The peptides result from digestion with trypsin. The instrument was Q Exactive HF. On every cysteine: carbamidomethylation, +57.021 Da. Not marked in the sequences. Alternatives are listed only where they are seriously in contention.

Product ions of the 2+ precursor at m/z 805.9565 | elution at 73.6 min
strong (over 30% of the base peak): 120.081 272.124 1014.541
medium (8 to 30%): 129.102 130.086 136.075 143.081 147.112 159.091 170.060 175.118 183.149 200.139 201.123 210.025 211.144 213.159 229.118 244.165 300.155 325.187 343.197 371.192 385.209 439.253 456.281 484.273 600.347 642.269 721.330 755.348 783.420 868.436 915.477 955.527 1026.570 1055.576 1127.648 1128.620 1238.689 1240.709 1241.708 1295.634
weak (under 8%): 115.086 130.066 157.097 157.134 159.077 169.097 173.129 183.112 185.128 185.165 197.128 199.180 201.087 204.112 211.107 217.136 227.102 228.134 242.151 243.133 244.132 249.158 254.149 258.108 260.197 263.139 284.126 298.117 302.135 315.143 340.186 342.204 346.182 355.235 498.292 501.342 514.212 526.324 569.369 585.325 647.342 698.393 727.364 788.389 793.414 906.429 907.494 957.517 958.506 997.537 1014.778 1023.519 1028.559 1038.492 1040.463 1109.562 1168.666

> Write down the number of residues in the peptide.
15 residues long.

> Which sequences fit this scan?
AAEVLLPGETEQLLK
Estimated probability: 0.99
Also possible: -

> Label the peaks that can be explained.
- 147.112: y1
- 260.197: y2
- 501.342: y4
- 1014.541: y9
- 1240.709: y11
- 143.081: b2
- 272.124: b3
- 371.192: b4
- 484.273: b5
- 129.102: y1-18
- 130.086: y1-17
- 115.086: a2
- 244.132: a3
- 343.197: a4
- 456.281: a5
- 284.126: internal PGE
- 300.155: internal AEV
- 342.204: internal EVL
- 355.235: internal QLL
- 514.212: internal PGETE
- 642.269: internal PGETEQ
- 1241.708: y11 iso1

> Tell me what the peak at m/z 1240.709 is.
The ion y11 gives the peak at m/z 1240.709; it corresponds to the last 11 residues (LLPGETEQLLK), charge 1+.

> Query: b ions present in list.
b2, b3, b4 and b5.

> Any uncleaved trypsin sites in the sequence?
None present.